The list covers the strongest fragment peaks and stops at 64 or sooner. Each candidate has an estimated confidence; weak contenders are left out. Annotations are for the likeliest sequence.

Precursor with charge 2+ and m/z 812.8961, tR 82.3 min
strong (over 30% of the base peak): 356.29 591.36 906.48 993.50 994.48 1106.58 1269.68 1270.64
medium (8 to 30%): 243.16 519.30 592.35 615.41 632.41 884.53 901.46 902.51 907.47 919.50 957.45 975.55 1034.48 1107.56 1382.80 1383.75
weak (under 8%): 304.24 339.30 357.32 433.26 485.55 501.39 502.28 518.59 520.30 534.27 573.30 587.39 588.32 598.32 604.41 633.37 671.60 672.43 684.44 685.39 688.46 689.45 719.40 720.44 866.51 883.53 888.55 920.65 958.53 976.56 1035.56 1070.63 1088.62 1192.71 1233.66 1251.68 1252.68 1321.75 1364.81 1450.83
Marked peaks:
304.24 y2
433.26 y3
534.27 y4
591.36 y5
906.48 y8
993.50 y9
1106.58 y10
1269.68 y11
1382.80 y12
243.16 b2
356.29 b3
519.30 b4
632.41 b5
719.40 b6
919.50 b8
1034.48 b9
1192.71 b11
1321.75 b12
1450.83 b13
573.30 y5-H2O
888.55 y8-H2O
975.55 y9-H2O
1088.62 y10-H2O
1251.68 y11-H2O
1364.81 y12-H2O
339.30 b3-NH3
501.39 b4-H2O
502.28 b4-NH3
615.41 b5-NH3
901.46 b8-H2O
604.41 a5
357.32 b3+i
520.30 b4+i
592.35 y5+i
633.37 b5+i
720.44 b6+i
907.47 y8+i
920.65 b8+i
994.48 y9+i
1035.56 b9+i
1107.56 y10+i
1270.64 y11+i
1383.75 y12+i
Top candidate: NQIYISTVDGTEER
Certainty: 0.99
Also possible: none
Elemental formula: C68H109N19O27; Theoretical neutral mass: 1623.7740 Da; Error: +2.2 ppm; Matched intensity: 87%; Protein's organism: Bdellovibrio bacteriovorus

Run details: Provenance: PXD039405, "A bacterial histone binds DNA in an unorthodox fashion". The sample: organism: Bdellovibrio bacteriovorus; material: cells; extract: sucrose gradient top fraction (soluble cytosolic proteins); method: LTQ Orbitrap Velos, CID, 120 min stepped gradient. Digestion of the proteins employed trypsin. The peptide ions were fragmented by CID. Fragment m/z values are accurate only to about 0.5.